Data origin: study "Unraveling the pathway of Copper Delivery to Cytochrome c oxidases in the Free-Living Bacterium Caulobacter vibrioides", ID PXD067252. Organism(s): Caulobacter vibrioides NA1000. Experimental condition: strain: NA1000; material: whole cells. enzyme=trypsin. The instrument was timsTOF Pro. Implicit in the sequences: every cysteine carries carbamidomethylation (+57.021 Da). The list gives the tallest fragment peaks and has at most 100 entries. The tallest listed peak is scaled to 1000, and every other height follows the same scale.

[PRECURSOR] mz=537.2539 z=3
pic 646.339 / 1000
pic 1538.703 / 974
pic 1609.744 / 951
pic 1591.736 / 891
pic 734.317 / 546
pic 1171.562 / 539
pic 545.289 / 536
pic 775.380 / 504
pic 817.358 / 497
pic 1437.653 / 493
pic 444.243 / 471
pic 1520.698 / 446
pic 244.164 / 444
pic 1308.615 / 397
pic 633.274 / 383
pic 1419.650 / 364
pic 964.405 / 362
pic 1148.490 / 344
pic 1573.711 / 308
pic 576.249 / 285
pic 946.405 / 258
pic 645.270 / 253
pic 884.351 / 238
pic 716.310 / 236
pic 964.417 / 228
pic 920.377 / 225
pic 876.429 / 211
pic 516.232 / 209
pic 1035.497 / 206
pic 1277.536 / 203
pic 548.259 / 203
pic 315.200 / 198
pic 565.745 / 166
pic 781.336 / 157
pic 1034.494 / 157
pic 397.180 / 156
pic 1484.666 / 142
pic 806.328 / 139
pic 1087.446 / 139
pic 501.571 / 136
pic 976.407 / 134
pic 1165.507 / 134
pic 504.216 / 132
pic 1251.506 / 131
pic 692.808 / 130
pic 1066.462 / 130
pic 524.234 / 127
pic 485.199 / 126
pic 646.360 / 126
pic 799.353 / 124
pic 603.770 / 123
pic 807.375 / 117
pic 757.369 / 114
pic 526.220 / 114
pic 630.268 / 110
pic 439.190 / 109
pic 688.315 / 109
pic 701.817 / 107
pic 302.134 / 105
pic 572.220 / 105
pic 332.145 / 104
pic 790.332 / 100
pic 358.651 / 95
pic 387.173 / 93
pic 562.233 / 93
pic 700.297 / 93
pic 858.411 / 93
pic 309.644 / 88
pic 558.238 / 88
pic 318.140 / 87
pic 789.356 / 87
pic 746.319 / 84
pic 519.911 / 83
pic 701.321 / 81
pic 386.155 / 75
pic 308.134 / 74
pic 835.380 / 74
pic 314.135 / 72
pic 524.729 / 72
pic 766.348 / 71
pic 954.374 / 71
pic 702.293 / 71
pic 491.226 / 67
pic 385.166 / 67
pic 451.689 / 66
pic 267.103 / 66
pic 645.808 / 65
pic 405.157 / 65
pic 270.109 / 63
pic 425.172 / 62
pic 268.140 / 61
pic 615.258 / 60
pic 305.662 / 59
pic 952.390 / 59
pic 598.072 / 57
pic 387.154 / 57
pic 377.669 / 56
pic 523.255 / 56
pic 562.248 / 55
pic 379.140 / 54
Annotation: 244.16 -> y2+, 302.13 -> b3+, 308.13 -> b6-H2O++, 315.20 -> y3+, 332.15 -> internal HHG, 397.18 -> internal HGTT, 439.19 -> b4+, 444.24 -> y4+, 524.23 -> b10-H2O++, 545.29 -> y5+, 548.26 -> a5+, 558.24 -> b5-H2O+, 576.25 -> b5+, 615.26 -> b6-H2O+, 633.27 -> b6+, 645.81 -> y12-H2O++, 646.34 -> y6+, 716.31 -> b7-H2O+, 734.32 -> b7+, 757.37 -> y7-H2O+, 775.38 -> y7+, 817.36 -> b8-H2O+, 858.41 -> y8-H2O+, 876.43 -> y8+, 946.41 -> b9-H2O+, 964.42 -> b9+, 1034.49 -> y10+, 1148.49 -> b11-H2O+, 1171.56 -> y11+, 1277.54 -> b12-H2O+, 1308.62 -> y12+, 1419.65 -> y13-H2O+, 1437.65 -> y13+, 1520.70 -> y14-H2O+, 1538.70 -> y14+, 1609.74 -> precursor+
Best hit: ATEHHGTTETTEAPK
Confidence: almost certain
Formula: C66H104N20O27 | Share of listed intensity explained: 60% | Organism: Caulobacter vibrioides | Precursor neutral mass: 1608.740 Da